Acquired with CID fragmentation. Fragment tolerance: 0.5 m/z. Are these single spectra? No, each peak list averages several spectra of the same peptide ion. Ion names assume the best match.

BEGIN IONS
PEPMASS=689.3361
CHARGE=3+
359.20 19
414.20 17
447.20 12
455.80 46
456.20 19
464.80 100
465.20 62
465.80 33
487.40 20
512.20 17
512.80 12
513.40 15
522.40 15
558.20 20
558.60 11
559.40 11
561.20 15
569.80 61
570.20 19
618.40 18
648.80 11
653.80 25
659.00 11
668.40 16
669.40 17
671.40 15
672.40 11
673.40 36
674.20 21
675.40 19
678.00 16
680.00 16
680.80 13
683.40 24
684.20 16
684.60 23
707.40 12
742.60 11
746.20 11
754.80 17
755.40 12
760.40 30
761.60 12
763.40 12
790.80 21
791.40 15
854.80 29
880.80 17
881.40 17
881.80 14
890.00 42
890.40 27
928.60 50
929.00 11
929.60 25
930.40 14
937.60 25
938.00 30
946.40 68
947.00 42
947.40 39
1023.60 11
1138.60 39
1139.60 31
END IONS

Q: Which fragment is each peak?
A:
359.20  y3 +ALR
487.40  y4 +Q
673.40  y6 +DA
760.40  y7 +S
928.60  y9 +PA
464.80  y9 2+
522.40  y10 2+ +D
414.20  b4
1023.60  b9
1138.60  b10 +D
569.80  b10 2+
618.40  b11 2+ +P
754.80  b14 2+ +ASD
890.00  b17 2+ +AQA
946.40  b18 2+ +L
937.60  b18-H2O 2+
653.80  b12 2+ or y12 2+
683.40  p-H2O 3+
761.60  y7 isotope
1139.60  b10 isotope

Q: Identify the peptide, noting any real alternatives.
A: GTVRPYSDFDPASDAQALR
Confidence: 99%